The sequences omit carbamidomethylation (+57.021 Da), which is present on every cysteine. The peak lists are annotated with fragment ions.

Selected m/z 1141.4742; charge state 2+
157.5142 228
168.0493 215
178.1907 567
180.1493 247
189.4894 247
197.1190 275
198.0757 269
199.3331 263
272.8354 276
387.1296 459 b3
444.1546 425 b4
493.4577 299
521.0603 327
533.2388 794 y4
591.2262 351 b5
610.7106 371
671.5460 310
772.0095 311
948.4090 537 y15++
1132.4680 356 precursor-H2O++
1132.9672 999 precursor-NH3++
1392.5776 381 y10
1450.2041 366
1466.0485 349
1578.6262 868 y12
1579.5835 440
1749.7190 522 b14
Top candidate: CPEGFLGEYCQHRDPCEK [90%]
Molecular formula: C95H140N28O32S3
Precursor error: -0.5 ppm
Share of listed intensity explained: 52%
Backbone bonds with an ion: 6 of 17
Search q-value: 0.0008
Precursor neutral mass: 2280.934 Da

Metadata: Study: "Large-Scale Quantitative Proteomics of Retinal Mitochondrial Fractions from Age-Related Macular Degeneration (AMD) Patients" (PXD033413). Sample: Homo sapiens. Proteins were digested with trypsin. Data acquired on Orbitrap Fusion Lumos.